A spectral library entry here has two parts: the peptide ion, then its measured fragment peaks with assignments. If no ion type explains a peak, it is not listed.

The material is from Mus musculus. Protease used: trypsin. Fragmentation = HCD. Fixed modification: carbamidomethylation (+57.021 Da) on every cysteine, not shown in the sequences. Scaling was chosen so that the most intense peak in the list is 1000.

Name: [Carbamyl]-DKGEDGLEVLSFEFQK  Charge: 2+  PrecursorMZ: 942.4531
101.071 ... 103 = imm. Q / 120.081 ... 563 = imm. F / 129.102 ... 1000 = y1-H2O
130.086 ... 96 = y1-NH3 / 147.113 ... 227 = y1 / 257.160 ... 241 = y2-H2O
258.144 ... 418 = y2-NH3 / 269.124 ... 76 = b2-H2O / 275.171 ... 189 = y2
326.146 ... 83 = b3-H2O / 344.155 ... 163 = b3 / 404.226 ... 89 = y3-H2O
422.240 ... 468 = y3 / 430.192 ... 293 = internal-KGED / 456.174 ... 85 = b4-NH3
473.198 ... 265 = b4 / 551.283 ... 284 = y4 / 571.198 ... 88 = b5-NH3
588.228 ... 234 = b5 / 698.350 ... 242 = y5 / 785.383 ... 576 = y6
863.440 ... 88 = y15++ / 898.468 ... 590 = y7 / 933.938 ... 90 = parent-NH3++
997.531 ... 349 = y8 / 1126.578 ... 380 = y9 / 1296.692 ... 290 = y11
1316.589 ... 84 = b12-NH3 / 1411.705 ... 240 = y12 / 1597.770 ... 248 = y14
Match probability: 0.90

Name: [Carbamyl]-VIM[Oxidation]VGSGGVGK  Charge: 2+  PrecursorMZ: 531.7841
115.087 ... 332 = a1 / 129.103 ... 94 = y1-H2O / 143.082 ... 430 = b1
147.113 ... 76 = y1 / 204.135 ... 328 = y2 / 219.116 ... 95 = internal-M[Oxidation]V-CO
247.112 ... 63 = internal-M[Oxidation]V / 256.165 ... 373 = b2 / 261.127 ... 366 = internal-IM[Oxidation]
360.195 ... 325 = internal-IM[Oxidation]V / 360.222 ... 81 = y4 / 403.201 ... 133 = b3
417.245 ... 70 = y5 / 543.290 ... 79 = y7-H2O / 561.299 ... 1000 = y7
660.368 ... 746 = y8 / 743.409 ... 393 = y9-CH4SO / 807.402 ... 297 = y9
Match probability: 0.85